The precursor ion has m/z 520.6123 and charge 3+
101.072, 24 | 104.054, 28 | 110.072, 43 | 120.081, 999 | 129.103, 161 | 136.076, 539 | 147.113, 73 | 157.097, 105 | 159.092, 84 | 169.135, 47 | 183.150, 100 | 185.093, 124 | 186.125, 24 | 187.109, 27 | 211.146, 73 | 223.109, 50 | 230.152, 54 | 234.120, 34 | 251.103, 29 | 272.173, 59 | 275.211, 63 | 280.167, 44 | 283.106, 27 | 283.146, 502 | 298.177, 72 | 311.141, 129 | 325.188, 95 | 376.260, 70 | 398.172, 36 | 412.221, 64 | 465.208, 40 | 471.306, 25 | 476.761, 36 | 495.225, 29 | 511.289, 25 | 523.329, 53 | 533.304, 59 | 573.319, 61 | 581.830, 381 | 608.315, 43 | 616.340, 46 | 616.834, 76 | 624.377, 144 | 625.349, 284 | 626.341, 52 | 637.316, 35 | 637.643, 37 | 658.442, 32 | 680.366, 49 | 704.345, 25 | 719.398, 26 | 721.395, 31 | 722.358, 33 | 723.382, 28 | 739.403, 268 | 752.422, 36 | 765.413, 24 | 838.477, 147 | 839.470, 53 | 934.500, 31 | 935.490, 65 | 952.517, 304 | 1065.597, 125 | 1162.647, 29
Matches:
1. FYSPLNVDTFTKK (very high)
PTMs: none; Calculated mass: 1558.8031 Da; Mass error: +7.6 ppm; Intensity explained: 87%; Cleavages seen: 11 of 12; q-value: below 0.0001; From protein: Histidinol dehydrogenase (hisD, A0A8S0X6C4); Position in protein: 374-386; Protein's organism: Acididesulfobacillus acetoxydans; Neutral mass: 1558.815 Da; Order not fixed by the main ion series: F1-Y2
Assignments:
147.113: y1 +K
275.211: y2 +K
376.260: y3 +T
523.329: y4 +F
624.377: y5 +T
739.403: y6 +D
838.477: y7 +V
952.517: y8 +N
476.761: y8^2+
1065.597: y9 +L
533.304: y9^2+
1162.647: y10 +P
581.830: y10^2+
625.349: y11^2+ +S
311.141: b2 +FY
398.172: b3 +S
495.225: b4 +P
608.315: b5 +L
722.358: b6 +N
129.103: y1-H2O
721.395: y6-H2O
934.500: y8-H2O
935.490: y8-NH3
573.319: y10-NH3^2+
616.340: y11-H2O^2+
616.834: y11-NH3^2+
704.345: b6-H2O
283.146: a2
157.097: int SP-CO
183.150: int PL-CO
185.093: int SP
211.146: int PL
223.109: int YS-CO
230.152: int TK
251.103: int YS
280.167: int SPL-H2O
298.177: int SPL
325.188: int PLN
412.221: int SPLN
120.081: imm. F
136.076: imm. Y

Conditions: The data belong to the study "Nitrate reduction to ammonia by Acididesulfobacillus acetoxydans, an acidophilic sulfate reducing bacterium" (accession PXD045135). The sample was obtained from Acididesulfobacillus acetoxydans. Sample details: strain: DSM 29876; material: cells; medium: anoxic basal medium with glycerol and yeast extract; time: mid-exponential phase; treatment: sulfate as electron acceptor (20 mM sulfate). Enzymatic digestion was performed using trypsin. The measurements used Orbitrap Exploris 480 as the mass spectrometer and HCD for fragmentation.